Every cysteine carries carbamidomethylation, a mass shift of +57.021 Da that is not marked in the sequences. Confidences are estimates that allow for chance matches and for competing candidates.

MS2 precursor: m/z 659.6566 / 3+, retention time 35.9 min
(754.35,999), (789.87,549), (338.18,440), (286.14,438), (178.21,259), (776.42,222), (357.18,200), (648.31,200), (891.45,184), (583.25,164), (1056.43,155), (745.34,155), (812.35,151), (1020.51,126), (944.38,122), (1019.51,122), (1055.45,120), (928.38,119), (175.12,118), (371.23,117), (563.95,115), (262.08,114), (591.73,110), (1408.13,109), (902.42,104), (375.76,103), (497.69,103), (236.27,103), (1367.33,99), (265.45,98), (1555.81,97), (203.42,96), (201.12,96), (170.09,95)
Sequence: LGDIAPDFEQDSSEGKIR [fairly high, 90%]
Chemical formula: C84H133N23O32 | Calculated mass: 1975.9487 Da | Precursor mass error: -0.4 ppm | Backbone bonds with an ion: 8 of 17 | Residues the ladder does not order: L1-D3, P6-D7, F8-E9, S12-I17
Matched peaks: 175.12 y1; 286.14 b3; 357.18 internal GDIA; 648.31 y11^2; 745.34 y13-18^2; 754.35 y13^2; 776.42 y7; 789.87 y14^2; 891.45 y8; 1019.51 y9; 1020.51 y9 13C

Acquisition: Proteins were subjected to digestion with trypsin. For these measurements the instrument was Orbitrap Fusion Lumos and fragmentation was done by HCD.